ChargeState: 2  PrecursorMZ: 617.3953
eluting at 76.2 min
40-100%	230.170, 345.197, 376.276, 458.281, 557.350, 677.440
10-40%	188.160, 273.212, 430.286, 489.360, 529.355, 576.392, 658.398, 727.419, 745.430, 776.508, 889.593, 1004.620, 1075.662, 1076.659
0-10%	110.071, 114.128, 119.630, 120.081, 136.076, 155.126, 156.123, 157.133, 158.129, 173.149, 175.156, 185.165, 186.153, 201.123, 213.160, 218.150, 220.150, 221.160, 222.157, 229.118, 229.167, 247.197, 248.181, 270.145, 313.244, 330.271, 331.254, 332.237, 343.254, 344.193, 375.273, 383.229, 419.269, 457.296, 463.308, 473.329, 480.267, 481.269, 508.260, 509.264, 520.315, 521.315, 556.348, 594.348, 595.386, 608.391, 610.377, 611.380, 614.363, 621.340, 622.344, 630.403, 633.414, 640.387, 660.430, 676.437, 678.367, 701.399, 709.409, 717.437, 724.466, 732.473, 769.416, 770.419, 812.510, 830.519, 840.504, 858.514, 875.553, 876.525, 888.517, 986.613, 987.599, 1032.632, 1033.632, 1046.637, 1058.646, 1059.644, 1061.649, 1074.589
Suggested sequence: [TMT6plex]-DLVTSLK[TMT6plex] (0.99)
Chemical formula: C50[13C]8H102N10[15N]2O16; Theoretical neutral mass: 1232.7746 Da; Error: +1.2 ppm; Matched intensity: 71%; Protein's organism: Homo sapiens; Stretches of unproven order: none
Fragment matches: 185.17: int LV-CO, 201.12: int VT, 213.16: int LV, 230.17: whole tag, 345.20: b1, 376.28: y1, 430.29: a2, 458.28: b2, 489.36: y2, 529.36: a3, 557.35: b3, 576.39: y3, 608.39: prec-H2O^2, 630.40: a4, 640.39: b4-H2O, 658.40: b4, 677.44: y4, 717.44: a5, 727.42: b5-H2O, 745.43: b5, 776.51: y5, 830.52: a6, 840.50: b6-H2O, 858.51: b6, 889.59: y6

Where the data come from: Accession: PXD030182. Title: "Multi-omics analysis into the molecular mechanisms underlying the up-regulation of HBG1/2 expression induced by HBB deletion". Source species: Homo sapiens. Protease: trypsin. These are HCD spectra acquired on LTQ Orbitrap.